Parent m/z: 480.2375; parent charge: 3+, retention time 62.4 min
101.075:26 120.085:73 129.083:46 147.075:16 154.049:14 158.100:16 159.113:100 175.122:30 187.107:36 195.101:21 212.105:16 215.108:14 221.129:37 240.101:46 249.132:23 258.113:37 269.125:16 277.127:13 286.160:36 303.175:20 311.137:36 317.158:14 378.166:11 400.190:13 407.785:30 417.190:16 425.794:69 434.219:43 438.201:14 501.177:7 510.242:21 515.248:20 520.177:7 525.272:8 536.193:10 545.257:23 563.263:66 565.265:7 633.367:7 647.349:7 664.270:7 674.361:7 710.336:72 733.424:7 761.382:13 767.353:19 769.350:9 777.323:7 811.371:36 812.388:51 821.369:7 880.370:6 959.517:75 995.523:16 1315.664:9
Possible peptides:
#1 SVEQAITFEMQR (confidence 99%)
Modifications: none
Elemental formula: C61H99N17O21S
Calculated monoisotopic mass: 1437.6922 Da
Precursor error: -1.1 ppm
Share of listed intensity explained: 34%
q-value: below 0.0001
Protein: Aspartyl/glutamyl-tRNA(Asn/Gln) amidotransferase subunit B (gatB, Q8NR05)
Location: 240-251
Taxon: Corynebacterium glutamicum
Measured neutral mass: 1437.691 Da
Residues whose order the peaks leave open: S1-V2, E3-A5
Fragment assignments: 159.113 [a2+], 175.122 [y1+], 187.107 [b2+], 303.175 [y2+], 378.166 [internal TFE], 417.190 [y3-NH3+], 434.219 [y3+], 515.248 [b5+], 545.257 [y4-H2O+], 563.263 [y4+], 710.336 [y5+], 811.371 [y6+]

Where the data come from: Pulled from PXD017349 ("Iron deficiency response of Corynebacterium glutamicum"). This one is from Corynebacterium glutamicum ATCC 13032. Experimental condition: strain: ATCC 13032; genotype: wild type; material: cells; medium: glucose minimal medium; time: late exponential phase; treatment: regular iron; dose: 36 µM iron. The enzyme used for digestion was trypsin. These spectra were measured on TripleTOF 6600.